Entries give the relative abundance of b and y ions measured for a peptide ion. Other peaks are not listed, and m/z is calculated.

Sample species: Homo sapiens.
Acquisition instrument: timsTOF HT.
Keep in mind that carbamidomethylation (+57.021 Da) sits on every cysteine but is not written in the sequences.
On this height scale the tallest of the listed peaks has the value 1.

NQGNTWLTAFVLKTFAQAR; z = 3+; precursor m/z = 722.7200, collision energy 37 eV
243.109 / 0.341 (b2)
300.130 / 0.234 (b3)
374.215 / 0.397 (y3)
414.173 / 0.435 (b4)
445.252 / 0.430 (y4)
467.777 / 0.196 (y8++)
515.221 / 0.486 (b5)
517.311 / 0.290 (y9++)
590.846 / 0.393 (y10++)
592.320 / 0.472 (y5)
626.364 / 0.351 (y11++)
676.888 / 0.294 (y12++)
693.368 / 0.706 (y6)
701.300 / 0.159 (b6)
733.430 / 0.388 (y13++)
814.384 / 0.341 (b7)
821.463 / 0.369 (y7)
826.470 / 1.000 (y14++)
861.454 / 0.304 (b15++)
876.993 / 0.649 (y15++)
934.015 / 0.509 (y16++)
934.547 / 0.790 (y8)
962.526 / 0.500 (y17++)
986.469 / 0.308 (b9)
1026.555 / 0.304 (y18++)
1033.615 / 0.243 (y9)
1180.684 / 0.458 (y10)
1251.721 / 0.271 (y11)
1352.769 / 0.402 (y12)

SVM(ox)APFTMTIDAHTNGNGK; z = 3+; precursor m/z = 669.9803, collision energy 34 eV
334.143 / 0.737 (b3)
375.199 / 0.393 (y4)
399.696 / 0.304 (y8++)
405.180 / 0.426 (b4)
489.242 / 0.389 (y5)
502.233 / 0.189 (b5)
513.752 / 0.126 (y10++)
564.276 / 0.233 (y11++)
590.289 / 0.226 (y6)
629.796 / 0.385 (y12++)
649.301 / 0.178 (b6)
680.320 / 0.763 (y13++)
727.348 / 0.170 (y7)
753.854 / 0.370 (y14++)
798.385 / 0.270 (y8)
802.380 / 1.000 (y15++)
837.899 / 0.430 (y16++)
881.390 / 0.211 (b8)
911.417 / 0.411 (y17++)
913.412 / 0.278 (y9)
982.437 / 0.278 (b9)
1026.496 / 0.159 (y10)
1095.521 / 0.122 (b10)
1127.544 / 0.337 (y11)
1258.584 / 0.156 (y12)
1359.632 / 0.204 (y13)
1506.701 / 0.163 (y14)

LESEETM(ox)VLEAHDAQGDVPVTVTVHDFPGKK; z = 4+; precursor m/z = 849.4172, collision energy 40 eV
243.134 / 0.205 (b2)
330.166 / 0.616 (b3)
332.229 / 0.143 (y3)
414.722 / 0.482 (y7++)
429.282 / 0.438 (y4)
459.209 / 0.616 (b4)
464.256 / 0.683 (y8++)
514.780 / 0.393 (y9++)
564.314 / 0.250 (y10++)
576.350 / 0.772 (y5)
588.251 / 0.469 (b5)
614.838 / 0.513 (y11++)
664.372 / 0.424 (y12++)
689.299 / 0.130 (b6)
691.377 / 0.402 (y6)
712.898 / 1.000 (y13++)
750.830 / 0.303 (b13++)
762.433 / 0.277 (y14++)
786.348 / 0.428 (b14++)
828.436 / 0.174 (y7)
836.334 / 0.188 (b7)
848.457 / 0.268 (y16++)
850.378 / 0.317 (b15++)
878.888 / 0.335 (b16++)
912.486 / 0.433 (y17++)
927.505 / 0.179 (y8)
935.403 / 0.259 (b8)
936.402 / 0.428 (b17++)
948.005 / 0.339 (y18++)
985.936 / 0.192 (b18++)
1005.518 / 0.317 (y19++)
1028.552 / 0.192 (y9)
1048.487 / 0.130 (b9)
1074.048 / 0.196 (y20++)
1083.997 / 0.188 (b20++)
1109.566 / 0.299 (y21++)
1127.621 / 0.188 (y10)
1177.529 / 0.165 (b10)
1228.668 / 0.214 (y11)
1230.630 / 0.478 (y23++)
1248.566 / 0.223 (b11)
1280.164 / 0.303 (y24++)
1327.737 / 0.174 (y12)
1353.681 / 0.156 (y25++)
1424.790 / 0.277 (y13)
1523.858 / 0.112 (y14)
1695.906 / 0.415 (y16)

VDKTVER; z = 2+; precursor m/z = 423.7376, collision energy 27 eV
304.162 / 0.168 (y2)
403.230 / 0.178 (y3)
504.278 / 1.000 (y4)
632.373 / 0.252 (y5)
747.400 / 0.312 (y6)

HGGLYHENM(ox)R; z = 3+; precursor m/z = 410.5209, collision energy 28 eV
195.088 / 0.096 (b2)
252.109 / 0.381 (b3)
283.124 / 0.032 (y4++)
322.154 / 0.106 (y2)
333.161 / 0.119 (b6++)
351.653 / 0.065 (y5++)
365.193 / 0.815 (b4)
397.683 / 0.082 (b7++)
433.185 / 0.190 (y6++)
436.197 / 0.082 (y3)
454.704 / 0.115 (b8++)
489.727 / 0.081 (y7++)
518.237 / 0.101 (y8++)
528.257 / 1.000 (b5)
546.748 / 0.131 (y9++)
565.240 / 0.236 (y4)
665.315 / 0.132 (b6)
702.299 / 0.145 (y5)
794.358 / 0.059 (b7)
865.362 / 0.114 (y6)
908.401 / 0.069 (b8)

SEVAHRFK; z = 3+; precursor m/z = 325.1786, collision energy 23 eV
217.082 / 0.024 (b2)
294.174 / 0.380 (y4++)
294.181 / 0.042 (y2)
316.150 / 0.028 (b3)
329.693 / 0.261 (y5++)
379.227 / 0.136 (y6++)
414.212 / 0.022 (b7++)
443.748 / 0.016 (y7++)
450.282 / 0.271 (y3)
587.341 / 0.562 (y4)
658.378 / 1.000 (y5)
680.347 / 0.023 (b6)
757.447 / 0.061 (y6)

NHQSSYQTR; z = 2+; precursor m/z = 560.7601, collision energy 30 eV
252.109 / 0.516 (b2)
404.225 / 0.484 (y3)
467.200 / 0.516 (b4)
567.289 / 0.312 (y4)
654.321 / 0.438 (y5)
741.353 / 0.859 (y6)
869.411 / 1.000 (y7)

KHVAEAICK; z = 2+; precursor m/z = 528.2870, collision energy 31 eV
307.143 / 0.802 (y2)
365.230 / 1.000 (b3)
620.307 / 0.372 (y5)
636.346 / 0.768 (b6)
691.344 / 0.896 (y6)
749.430 / 0.604 (b7)
790.413 / 0.500 (y7)

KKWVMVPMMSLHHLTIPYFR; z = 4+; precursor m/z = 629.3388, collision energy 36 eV
257.197 / 0.158 (b2)
322.187 / 0.228 (y2)
435.257 / 0.239 (b7++)
485.251 / 0.467 (y3)
523.793 / 0.179 (y8++)
542.345 / 0.277 (b4)
566.297 / 0.418 (b9++)
582.303 / 1.000 (y4)
592.322 / 0.326 (y9++)
609.813 / 0.440 (b10++)
648.864 / 0.359 (y10++)
673.385 / 0.201 (b5)
692.380 / 0.272 (y11++)
695.388 / 0.370 (y5)
757.900 / 0.696 (y12++)
772.454 / 0.255 (b6)
796.435 / 0.185 (y6)
823.421 / 0.310 (y13++)
871.947 / 0.418 (y14++)
909.519 / 0.658 (y7)
1046.578 / 0.239 (y8)
1183.637 / 0.321 (y9)